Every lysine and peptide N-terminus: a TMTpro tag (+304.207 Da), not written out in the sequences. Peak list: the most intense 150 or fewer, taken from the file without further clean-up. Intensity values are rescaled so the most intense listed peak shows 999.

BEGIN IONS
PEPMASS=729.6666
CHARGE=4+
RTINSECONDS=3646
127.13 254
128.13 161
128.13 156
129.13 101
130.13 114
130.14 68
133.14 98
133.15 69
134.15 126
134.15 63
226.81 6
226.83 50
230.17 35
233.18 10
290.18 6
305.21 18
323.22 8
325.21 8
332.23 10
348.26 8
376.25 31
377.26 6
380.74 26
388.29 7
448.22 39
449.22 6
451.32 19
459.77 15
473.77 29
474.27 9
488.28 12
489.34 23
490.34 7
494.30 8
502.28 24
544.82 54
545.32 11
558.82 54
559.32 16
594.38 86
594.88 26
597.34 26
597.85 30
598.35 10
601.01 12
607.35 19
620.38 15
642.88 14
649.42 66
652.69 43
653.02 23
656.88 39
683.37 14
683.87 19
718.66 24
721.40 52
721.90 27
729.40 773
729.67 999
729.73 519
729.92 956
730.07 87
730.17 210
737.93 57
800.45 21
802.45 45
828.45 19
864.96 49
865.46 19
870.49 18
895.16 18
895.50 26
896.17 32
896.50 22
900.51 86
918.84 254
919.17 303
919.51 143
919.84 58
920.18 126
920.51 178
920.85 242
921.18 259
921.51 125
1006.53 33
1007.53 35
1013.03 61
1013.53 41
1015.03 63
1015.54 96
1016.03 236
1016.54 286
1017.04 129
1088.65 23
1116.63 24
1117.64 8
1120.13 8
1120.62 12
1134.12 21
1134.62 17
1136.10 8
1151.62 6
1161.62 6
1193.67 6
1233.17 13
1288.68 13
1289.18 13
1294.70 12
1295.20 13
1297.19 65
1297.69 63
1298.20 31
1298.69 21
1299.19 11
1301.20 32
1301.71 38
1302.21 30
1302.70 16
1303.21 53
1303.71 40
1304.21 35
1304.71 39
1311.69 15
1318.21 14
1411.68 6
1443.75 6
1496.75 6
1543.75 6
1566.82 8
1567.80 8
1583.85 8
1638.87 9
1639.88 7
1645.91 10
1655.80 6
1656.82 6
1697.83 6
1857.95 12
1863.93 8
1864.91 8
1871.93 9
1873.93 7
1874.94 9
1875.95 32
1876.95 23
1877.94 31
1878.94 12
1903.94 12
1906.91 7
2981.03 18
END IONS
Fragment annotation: reporter ion at 127.13, reporter ion at 128.13, reporter ion at 128.13, reporter ion at 129.13, reporter ion at 130.13, reporter ion at 130.14, reporter ion at 133.14, reporter ion at 133.15, reporter ion at 134.15, reporter ion at 134.15, intact tag at 305.21, b3^2 at 323.22, y3^2 at 325.21, a1 at 348.26, b1 at 376.25, b1 M+1 at 377.26, b4^2 at 380.74, y1 at 451.32, b6^2 at 473.77, b6^2 M+1 at 474.27, b2 at 489.34, b2 M+1 at 490.34, b7^2 at 502.28, b8^2 at 558.82, b8^2 M+1 at 559.32, y8^2 at 594.38, y8^2 M+1 at 594.88, b9^2 at 607.35, y3 at 649.42, b16^3 at 652.69, b16^3 M+1 at 653.02, b10^2 at 656.88, b11^2 at 721.40, b11^2 M+1 at 721.90, p^4 at 729.67, p^4 M+1 at 729.92, p^4 M+2 at 730.17, y11^2 at 737.93, y12^2 at 802.45, b14^2 at 864.96, b14^2 M+1 at 865.46, y14^2 at 900.51, b8 at 1116.63, b8 M+1 at 1117.64, b19^2 at 1134.12, b19^2 M+1 at 1134.62, y19^2 at 1136.10, b21^2 at 1233.17
Match: AIRDGEGLPVEGTEARPTLPTK [99%]
Mods: only the fixed ones; Elemental formula: C115[13C]14H217N31[15N]4O40; Calculated monoisotopic mass: 2914.6373 Da; Precursor mass error: -0.0 ppm; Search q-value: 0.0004; Source protein: Peptidase C39-like domain-containing protein (Bd1053, Q6MP16); Taxon: Bdellovibrio bacteriovorus; Order not shown by the fragments: G5-E6, G12-E14, A15-R16, P17-L19, P20-T21

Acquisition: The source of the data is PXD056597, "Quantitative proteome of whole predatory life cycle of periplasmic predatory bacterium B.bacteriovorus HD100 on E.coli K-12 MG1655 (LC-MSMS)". The sample was sourced from Bdellovibrio bacteriovorus HD100. The sample: strain: HD100 and K-12 MG1655; material: cell pellet; genotype: wild type; medium: Ca/HEPES buffer. Protease used: trypsin. Acquisition instrument: Orbitrap Fusion Lumos.